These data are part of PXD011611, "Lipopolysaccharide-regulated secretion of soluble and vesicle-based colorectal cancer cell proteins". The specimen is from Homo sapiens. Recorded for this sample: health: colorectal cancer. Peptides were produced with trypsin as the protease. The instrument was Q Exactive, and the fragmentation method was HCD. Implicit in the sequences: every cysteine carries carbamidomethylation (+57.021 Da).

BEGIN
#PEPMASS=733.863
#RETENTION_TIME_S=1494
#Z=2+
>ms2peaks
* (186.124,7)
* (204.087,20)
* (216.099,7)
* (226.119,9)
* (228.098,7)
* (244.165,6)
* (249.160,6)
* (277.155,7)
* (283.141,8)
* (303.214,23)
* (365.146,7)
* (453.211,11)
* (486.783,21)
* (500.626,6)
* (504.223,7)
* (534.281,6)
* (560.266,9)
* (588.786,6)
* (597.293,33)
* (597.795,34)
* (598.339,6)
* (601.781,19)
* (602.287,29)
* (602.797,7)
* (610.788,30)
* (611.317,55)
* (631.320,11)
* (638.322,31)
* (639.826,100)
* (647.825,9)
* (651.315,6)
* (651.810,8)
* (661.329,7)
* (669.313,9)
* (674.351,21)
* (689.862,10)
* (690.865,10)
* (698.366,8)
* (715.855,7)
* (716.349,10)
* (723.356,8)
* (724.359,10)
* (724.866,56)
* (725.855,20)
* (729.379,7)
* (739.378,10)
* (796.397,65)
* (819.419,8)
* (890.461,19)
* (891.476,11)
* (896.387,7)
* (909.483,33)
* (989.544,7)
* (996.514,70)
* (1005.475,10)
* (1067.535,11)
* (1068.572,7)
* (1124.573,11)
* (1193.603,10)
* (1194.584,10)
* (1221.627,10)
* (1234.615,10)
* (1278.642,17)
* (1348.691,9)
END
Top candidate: STGPGASLGTGYDRK
P(correct): 0.99
Not ruled out: none in contention
Modified residues: none | Chemical formula: C61H99N19O23 | Share of listed intensity explained: 53% | Cleavages seen: 10 of 14 | Taxon: Homo sapiens | Order not fixed by the main ion series: S1-T2, G11-D13, R14-K15
Assignments: 303.214 (y2), 638.322 (y5), 739.378 (y6), 796.397 (y7), 909.483 (y8), 996.514 (y9), 534.281 (y10++), 1124.573 (y11), 1221.627 (y12), 611.317 (y12++), 1278.642 (y13), 639.826 (y13++), 891.476 (y8-H2O), 602.797 (y12-NH3++), 631.320 (y13-NH3++), 228.098 (b3-H2O), 453.211 (b6-H2O), 651.810 (b14-H2O++), 724.866 (precursor-H2O++), 216.099 (int(GAS)), 226.119 (int(PGA)), 283.141 (int(GPGA))